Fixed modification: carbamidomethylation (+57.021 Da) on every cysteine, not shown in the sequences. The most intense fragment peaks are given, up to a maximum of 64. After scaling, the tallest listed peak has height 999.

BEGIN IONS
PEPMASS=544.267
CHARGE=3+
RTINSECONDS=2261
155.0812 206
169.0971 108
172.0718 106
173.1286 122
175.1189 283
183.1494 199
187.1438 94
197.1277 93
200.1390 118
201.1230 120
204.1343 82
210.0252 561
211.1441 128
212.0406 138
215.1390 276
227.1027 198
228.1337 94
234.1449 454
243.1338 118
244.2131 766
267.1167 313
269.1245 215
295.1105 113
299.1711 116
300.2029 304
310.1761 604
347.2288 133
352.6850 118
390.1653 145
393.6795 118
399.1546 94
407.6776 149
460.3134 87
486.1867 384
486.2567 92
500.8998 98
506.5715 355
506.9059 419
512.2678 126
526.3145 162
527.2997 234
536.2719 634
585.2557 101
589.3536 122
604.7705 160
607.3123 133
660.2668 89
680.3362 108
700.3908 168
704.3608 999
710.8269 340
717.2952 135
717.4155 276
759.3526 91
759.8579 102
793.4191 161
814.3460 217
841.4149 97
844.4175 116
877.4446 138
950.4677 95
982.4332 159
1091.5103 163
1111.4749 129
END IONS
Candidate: LPGNSASYHPAPEYK, 0.99
Calculated mass: 1629.7787 Da | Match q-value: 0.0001 | Protein match: Ribosome biogenesis protein BOP1 homolog (EHI_163740, C4M3V4) | Species: Entamoeba histolytica
Fragment annotation:
310.18 → y(2) +YK
536.27 → y(4) +PE
607.31 → y(5) +A
704.36 → y(6) +P
352.69 → y(6)^2
841.41 → y(7) +H
1091.51 → y(9) +SY
710.83 → y(13)^2
759.35 → y(14)^2 +P
506.57 → y(14)^3
211.14 → b(2) +LP
183.15 → a(2)
269.12 → int PGN
390.17 → int PEY
506.91 → y(14)^3+i
759.86 → y(14)^2+i

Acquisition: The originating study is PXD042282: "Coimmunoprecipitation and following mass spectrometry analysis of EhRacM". Material from Entamoeba histolytica HM-1:IMSS was analysed. Recorded for this sample: strain: HM-1:IMSS; material: trophozoites; genotype: empty vector (pEhEx-HA mock); treatment: DSP crosslinking; medium: BIS medium; extract: anti-HA co-immunoprecipitation eluate. Digestion of the proteins employed trypsin. Mass spectrometer: Orbitrap Fusion Lumos.